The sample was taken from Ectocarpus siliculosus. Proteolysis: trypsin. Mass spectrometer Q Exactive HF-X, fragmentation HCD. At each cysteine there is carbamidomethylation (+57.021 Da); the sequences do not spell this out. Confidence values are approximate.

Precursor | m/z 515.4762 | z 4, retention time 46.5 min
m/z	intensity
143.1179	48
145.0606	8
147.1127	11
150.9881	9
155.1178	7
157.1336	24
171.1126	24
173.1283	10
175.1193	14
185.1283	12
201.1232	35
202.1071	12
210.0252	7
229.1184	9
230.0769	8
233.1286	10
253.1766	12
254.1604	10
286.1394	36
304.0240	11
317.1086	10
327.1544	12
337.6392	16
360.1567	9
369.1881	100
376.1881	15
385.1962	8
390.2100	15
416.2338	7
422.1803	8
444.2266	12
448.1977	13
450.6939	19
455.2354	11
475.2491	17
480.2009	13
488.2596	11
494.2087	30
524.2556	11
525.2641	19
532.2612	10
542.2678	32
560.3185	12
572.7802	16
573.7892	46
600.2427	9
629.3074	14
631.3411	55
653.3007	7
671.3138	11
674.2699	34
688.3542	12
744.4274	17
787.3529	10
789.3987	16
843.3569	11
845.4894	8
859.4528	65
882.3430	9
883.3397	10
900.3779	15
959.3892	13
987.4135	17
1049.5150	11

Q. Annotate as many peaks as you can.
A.
y1: 147.1127
GGD internal: 230.0769
SGGD internal: 317.1086
y6-H2O^2: 327.1544
PFD internal: 360.1567
FDL internal: 376.1881
y8^2: 422.1803
y9^2: 450.6939
y4: 455.2354
b8^2: 480.2009
y10^2: 494.2087
y5-H2O: 524.2556
y5: 542.2678
b5: 600.2427
y6-H2O: 653.3007
y6: 671.3138
y8: 843.3569
y9: 900.3779
b8: 959.3892
y10: 987.4135

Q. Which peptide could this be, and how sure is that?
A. M(+15.99)DIHSPFDLSGGDESGNHK
Conf.: 0.99
Could also be: -
Further peaks fit a co-eluting peptide: AVDLGVVGGDK, charge 2, m/z 515.28; its peaks: b2 171.1126, b3 286.1394, y5 475.2491, y7 631.3411, y8 744.4274, y9 859.4528